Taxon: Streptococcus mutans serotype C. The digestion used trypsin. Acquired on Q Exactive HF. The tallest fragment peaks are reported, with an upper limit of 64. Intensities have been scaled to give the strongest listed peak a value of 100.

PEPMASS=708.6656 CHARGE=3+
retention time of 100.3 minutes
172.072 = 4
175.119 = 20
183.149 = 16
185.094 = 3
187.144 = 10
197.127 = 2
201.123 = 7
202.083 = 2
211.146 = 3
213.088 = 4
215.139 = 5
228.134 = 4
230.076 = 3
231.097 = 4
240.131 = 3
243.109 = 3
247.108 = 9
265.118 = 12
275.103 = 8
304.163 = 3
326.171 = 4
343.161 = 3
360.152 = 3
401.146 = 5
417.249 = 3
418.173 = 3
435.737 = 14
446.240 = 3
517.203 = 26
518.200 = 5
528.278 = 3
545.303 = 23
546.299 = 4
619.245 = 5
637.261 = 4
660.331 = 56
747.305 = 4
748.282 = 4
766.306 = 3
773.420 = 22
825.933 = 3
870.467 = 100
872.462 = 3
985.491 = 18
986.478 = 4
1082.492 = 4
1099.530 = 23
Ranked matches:
* EYGNAFTELNDPIDQLER - very high, 99%
PTMs: none | Calculated monoisotopic mass: 2122.9807 Da | Error: -2.7 ppm | Share of listed intensity explained: 81% | Cleavages seen: 9 of 17 | Organism: Streptococcus mutans | Observed mass: 2122.975 Da
Identified fragments:
172.072 = 4 [int. GN]
175.119 = 20 [y1]
183.149 = 16 [int. PI-CO]
185.094 = 3 [int. DP-CO]
187.144 = 10 [unassigned]
197.127 = 2 [unassigned]
201.123 = 7 [unassigned]
202.083 = 2 [int. ND-CO]
211.146 = 3 [int. PI]
213.088 = 4 [int. DP]
215.139 = 5 [unassigned]
228.134 = 4 [int. LN]
230.076 = 3 [int. ND]
231.097 = 4 [int. TE]
240.131 = 3 [unassigned]
243.109 = 3 [int. GNA]
247.108 = 9 [unassigned]
265.118 = 12 [a2]
275.103 = 8 [b2-H2O]
304.163 = 3 [y2]
326.171 = 4 [int. DPI]
343.161 = 3 [int. LND]
360.152 = 3 [unassigned]
401.146 = 5 [unassigned]
417.249 = 3 [y3]
418.173 = 3 [unassigned]
435.737 = 14 [y7^2]
446.240 = 3 [unassigned]
517.203 = 26 [b5-H2O]
518.200 = 5 [unassigned]
528.278 = 3 [y4-NH3]
545.303 = 23 [y4]
546.299 = 4 [unassigned]
619.245 = 5 [unassigned]
637.261 = 4 [unassigned]
660.331 = 56 [y5]
747.305 = 4 [unassigned]
748.282 = 4 [unassigned]
766.306 = 3 [b7-NH3]
773.420 = 22 [y6]
825.933 = 3 [unassigned]
870.467 = 100 [y7]
872.462 = 3 [unassigned]
985.491 = 18 [y8]
986.478 = 4 [unassigned]
1082.492 = 4 [unassigned]
1099.530 = 23 [y9]